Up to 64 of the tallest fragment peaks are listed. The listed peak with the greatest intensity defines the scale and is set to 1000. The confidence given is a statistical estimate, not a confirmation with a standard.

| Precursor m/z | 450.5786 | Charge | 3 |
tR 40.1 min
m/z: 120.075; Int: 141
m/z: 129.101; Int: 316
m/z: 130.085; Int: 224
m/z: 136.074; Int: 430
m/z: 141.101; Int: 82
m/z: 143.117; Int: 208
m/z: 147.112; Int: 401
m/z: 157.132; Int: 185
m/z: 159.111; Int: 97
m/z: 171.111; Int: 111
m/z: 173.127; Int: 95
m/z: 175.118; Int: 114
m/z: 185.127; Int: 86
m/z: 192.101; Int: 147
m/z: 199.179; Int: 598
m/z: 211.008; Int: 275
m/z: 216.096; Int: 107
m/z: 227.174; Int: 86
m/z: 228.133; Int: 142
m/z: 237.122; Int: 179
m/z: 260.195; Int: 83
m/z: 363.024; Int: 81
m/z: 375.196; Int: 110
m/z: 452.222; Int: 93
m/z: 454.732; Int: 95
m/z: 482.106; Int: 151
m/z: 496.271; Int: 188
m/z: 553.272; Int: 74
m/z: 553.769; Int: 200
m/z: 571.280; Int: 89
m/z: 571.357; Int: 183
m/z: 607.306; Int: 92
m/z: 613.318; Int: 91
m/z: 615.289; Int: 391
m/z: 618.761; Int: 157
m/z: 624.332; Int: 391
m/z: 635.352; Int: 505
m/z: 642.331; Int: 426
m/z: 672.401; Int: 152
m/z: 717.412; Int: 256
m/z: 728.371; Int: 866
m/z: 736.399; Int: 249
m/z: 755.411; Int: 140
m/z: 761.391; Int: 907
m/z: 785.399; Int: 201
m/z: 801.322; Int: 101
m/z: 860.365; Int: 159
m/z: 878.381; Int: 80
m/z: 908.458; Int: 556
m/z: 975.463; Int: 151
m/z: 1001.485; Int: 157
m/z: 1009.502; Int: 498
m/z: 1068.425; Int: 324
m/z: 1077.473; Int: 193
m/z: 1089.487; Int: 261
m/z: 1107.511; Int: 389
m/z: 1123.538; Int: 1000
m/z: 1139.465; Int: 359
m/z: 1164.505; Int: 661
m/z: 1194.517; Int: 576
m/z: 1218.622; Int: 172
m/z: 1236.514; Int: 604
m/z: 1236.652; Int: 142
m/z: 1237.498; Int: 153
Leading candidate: IINTFHQYSVK, probability 0.99
Formula: C63H96N16O17
Calculated monoisotopic mass: 1348.7139 Da
Mass error: +0.0 ppm
Intensity explained: 37%
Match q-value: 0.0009
From protein: Protein S100-A9 (S100A9, P06702)
Residues: 15-25
Observed mass: 1348.714 Da
Specificity: one end was not made by the enzyme
Marked peaks: y9 = 1123.538, y6 = 761.391, a2 = 199.179, y7 = 908.458, y8 = 1009.502, imm. Y = 136.074, y1 = 147.112, y5 = 624.332, y1-H2O = 129.101, y1-NH3 = 130.085, y9-NH3 2+ = 553.769, y4 = 496.271, y10-H2O = 1218.622, y7 2+ = 454.732, y5-NH3 = 607.306, b2 = 227.174, y9-H2O 2+ = 553.272

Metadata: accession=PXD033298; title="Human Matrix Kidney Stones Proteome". Source species: Homo sapiens. Sample conditions: material: kidney matrix stone; clinical group: nephrolithiasis; extract: guanidine HCl/EDTA protein extract, tryptic digest. For digestion, trypsin was used. The instrument was Orbitrap Fusion.